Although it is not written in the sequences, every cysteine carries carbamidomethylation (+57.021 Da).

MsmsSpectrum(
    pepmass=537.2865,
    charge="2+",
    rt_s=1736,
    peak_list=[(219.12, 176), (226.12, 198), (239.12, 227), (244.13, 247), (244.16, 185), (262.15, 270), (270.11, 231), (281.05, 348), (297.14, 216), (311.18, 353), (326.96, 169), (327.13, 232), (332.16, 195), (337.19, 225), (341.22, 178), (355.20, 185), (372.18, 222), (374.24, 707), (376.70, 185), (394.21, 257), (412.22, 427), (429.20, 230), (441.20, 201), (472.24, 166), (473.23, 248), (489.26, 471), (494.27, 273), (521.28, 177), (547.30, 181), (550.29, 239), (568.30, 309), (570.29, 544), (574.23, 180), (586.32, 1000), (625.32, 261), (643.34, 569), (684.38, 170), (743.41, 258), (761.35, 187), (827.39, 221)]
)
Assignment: IAM[+15.9949]VGPN[+0.9840]GIGK
P(correct): 95%
Molecular formula: C46H80N12O15S; Precursor mass error: -0.2 ppm; Matched intensity: 32%; Bonds covered: 5 of 10; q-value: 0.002; Order not shown by the fragments: I1-M3, G8-K11
Labelled peaks: internal GPN[+0.9840] = 270.11, internal GPN[+0.9840]G = 327.13, b3 = 332.16, y4 = 374.24, y5-NH3 = 472.24, y5 = 489.26, y6 = 586.32, y7 = 643.34

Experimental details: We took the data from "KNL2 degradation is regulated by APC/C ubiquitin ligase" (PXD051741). Sample from Arabidopsis thaliana. Digestion protease: trypsin. The instrument used was maXis.